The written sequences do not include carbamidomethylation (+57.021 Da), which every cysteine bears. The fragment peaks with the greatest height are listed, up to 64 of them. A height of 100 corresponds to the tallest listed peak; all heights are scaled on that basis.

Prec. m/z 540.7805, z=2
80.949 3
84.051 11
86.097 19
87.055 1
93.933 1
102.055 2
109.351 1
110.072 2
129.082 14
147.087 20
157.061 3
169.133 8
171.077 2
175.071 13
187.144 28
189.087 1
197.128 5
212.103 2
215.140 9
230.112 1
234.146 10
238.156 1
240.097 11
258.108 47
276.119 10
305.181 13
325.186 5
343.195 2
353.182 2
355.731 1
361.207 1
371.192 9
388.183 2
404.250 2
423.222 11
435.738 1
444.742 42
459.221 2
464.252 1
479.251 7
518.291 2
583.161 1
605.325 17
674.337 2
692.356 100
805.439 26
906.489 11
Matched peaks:
605.325	y5
692.356	y6 +S
805.439	y7 +L
189.087	b2 +TS
276.119	b3 +S
171.077	b2-H2O
258.108	b3-H2O
371.192	b4-H2O
157.061	internal SS-H2O
175.071	internal SS
187.144	internal TI-CO
197.128	internal TI-H2O
215.140	internal TI
86.097	Imm-L/I
102.055	Imm-E
Top hit: TSSLSTISER
Match probability: 0.90
PTMs: none; Formula: C43H77N13O19; Theoretical neutral mass: 1079.5459 Da; Backbone bonds with an ion: 4 of 9; Protein match: Synaptotagmin-1 (LOC108713892, A0A1L8GJL0); Species: Xenopus laevis; Order not shown by the fragments: T1-S2, T6-R10

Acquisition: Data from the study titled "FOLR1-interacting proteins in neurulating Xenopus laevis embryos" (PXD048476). Organism(s): Xenopus laevis. Digestion enzyme: trypsin. Data acquired on Q Exactive.